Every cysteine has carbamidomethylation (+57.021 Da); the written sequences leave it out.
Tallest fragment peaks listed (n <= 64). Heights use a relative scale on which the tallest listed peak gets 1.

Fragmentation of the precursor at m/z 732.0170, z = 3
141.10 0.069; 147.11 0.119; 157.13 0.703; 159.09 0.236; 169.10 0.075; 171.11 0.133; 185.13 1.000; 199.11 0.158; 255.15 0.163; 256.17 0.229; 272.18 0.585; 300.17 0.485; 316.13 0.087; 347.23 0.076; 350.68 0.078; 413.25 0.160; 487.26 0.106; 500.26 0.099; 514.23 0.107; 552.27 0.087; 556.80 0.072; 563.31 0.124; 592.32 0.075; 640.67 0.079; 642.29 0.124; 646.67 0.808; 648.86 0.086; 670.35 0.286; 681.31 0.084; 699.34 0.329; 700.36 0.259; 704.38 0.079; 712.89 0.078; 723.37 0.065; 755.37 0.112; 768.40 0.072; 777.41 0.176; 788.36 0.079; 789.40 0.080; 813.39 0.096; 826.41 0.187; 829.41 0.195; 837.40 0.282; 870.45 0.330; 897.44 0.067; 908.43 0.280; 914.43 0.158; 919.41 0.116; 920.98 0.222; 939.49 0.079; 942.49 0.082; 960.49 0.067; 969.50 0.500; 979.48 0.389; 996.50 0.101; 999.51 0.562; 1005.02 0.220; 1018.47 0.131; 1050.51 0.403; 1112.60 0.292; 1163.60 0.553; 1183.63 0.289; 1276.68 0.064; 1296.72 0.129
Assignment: PAM(+15.99)PFDLMVYVTNPDGSPAR
Estimated probability: 85%
Mods: oxidation on M3; Elemental formula: C97H148N24O30S2; Monoisotopic mass: 2193.0235 Da; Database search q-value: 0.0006; Protein: Complement C3 (C3, Q2UVX4); Taxon: Bos taurus
What each peak is: y7 699.34, y9 914.43, b9 1018.47, b8 919.41, y5 487.26, y8 813.39, b3 316.13, b7 788.36, b2 169.10, a2 141.10

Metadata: The sample was sourced from Bos taurus. Sample details: material: testes parenchyma. Digested with trypsin. Which instrument and fragmentation? Q Exactive and HCD.